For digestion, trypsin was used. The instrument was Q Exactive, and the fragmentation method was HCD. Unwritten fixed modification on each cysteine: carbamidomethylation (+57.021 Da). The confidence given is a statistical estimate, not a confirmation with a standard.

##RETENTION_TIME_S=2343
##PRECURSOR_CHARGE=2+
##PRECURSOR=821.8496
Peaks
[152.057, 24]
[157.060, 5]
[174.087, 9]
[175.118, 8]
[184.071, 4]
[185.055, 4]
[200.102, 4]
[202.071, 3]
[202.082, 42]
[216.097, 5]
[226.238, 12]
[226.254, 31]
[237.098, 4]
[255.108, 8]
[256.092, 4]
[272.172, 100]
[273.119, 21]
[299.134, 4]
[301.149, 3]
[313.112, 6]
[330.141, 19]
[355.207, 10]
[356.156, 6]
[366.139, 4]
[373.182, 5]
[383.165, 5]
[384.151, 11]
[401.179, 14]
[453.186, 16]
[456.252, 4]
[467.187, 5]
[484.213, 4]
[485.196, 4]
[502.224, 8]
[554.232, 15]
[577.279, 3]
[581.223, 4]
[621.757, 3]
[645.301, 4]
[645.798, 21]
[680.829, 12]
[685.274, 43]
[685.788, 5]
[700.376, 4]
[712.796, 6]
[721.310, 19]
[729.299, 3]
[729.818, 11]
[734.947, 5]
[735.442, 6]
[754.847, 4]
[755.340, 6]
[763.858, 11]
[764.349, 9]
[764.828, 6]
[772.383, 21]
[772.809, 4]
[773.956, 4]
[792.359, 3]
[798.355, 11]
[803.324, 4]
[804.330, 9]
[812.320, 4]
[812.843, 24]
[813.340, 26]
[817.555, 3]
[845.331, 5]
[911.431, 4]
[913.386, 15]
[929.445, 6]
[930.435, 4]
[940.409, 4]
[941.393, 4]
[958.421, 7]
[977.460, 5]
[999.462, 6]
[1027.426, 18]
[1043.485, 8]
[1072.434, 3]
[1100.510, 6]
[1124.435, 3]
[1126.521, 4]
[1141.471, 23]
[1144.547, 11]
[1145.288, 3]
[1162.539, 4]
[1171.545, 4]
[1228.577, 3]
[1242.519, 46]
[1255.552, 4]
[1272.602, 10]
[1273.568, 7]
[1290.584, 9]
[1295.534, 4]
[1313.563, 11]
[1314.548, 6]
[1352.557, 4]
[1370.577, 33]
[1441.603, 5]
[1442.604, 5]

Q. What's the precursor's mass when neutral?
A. That works out to 1641.685 Da: (m/z − 1.00728) × 2.

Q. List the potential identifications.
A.
* NSAGATNNDIMTT[Phospho]PR: 0.99

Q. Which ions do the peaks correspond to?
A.
| m/z | ion |
|---|---|
| 174.087 | a2 |
| 175.118 | y1 |
| 184.071 | b2-H2O |
| 185.055 | b2-NH3 |
| 200.102 | internal-AGA |
| 202.082 | b2 |
| 216.097 | internal-TN |
| 255.108 | b3-H2O |
| 256.092 | b3-NH3 |
| 272.172 | y2 |
| 273.119 | b3 |
| 301.149 | internal-AGAT |
| 313.112 | b4-NH3 |
| 330.141 | b4 |
| 355.207 | y3-H3PO4 |
| 373.182 | a5 |
| 383.165 | b5-H2O |
| 384.151 | b5-NH3 |
| 401.179 | b5 |
| 453.186 | y3 |
| 456.252 | y4-H3PO4 |
| 484.213 | b6-H2O |
| 485.196 | b6-NH3 |
| 502.224 | b6 |
| 554.232 | y4 |
| 621.757 | y10²⁺ |
| 685.274 | y5 |
| 685.788 | y12²⁺ |
| 700.376 | y6-H3PO4 |
| 712.796 | y13-NH3²⁺ |
| 721.310 | y13²⁺ |
| 764.828 | y14²⁺ |
| 798.355 | y6 |
| 812.843 | parent-H2O²⁺ |
| 813.340 | parent-NH3²⁺ |
| 845.331 | b9 |
| 913.386 | y7 |
| 929.445 | y8-H3PO4 |
| 940.409 | b10-H2O |
| 941.393 | b10-NH3 |
| 958.421 | b10 |
| 1027.426 | y8 |
| 1043.485 | y9-H3PO4 |
| 1072.434 | b11-NH3 |
| 1124.435 | y9-NH3 |
| 1141.471 | y9 |
| 1144.547 | y10-H3PO4 |
| 1242.519 | y10 |
| 1272.602 | y12-H3PO4 |
| 1295.534 | y11-H2O |
| 1313.563 | y11 |
| 1352.557 | y12-H2O |
| 1370.577 | y12 |
| 1441.603 | y13 |
| 1442.604 | y13+i |

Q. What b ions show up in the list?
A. b2, b3, b4, b5, b6, b9 and b10.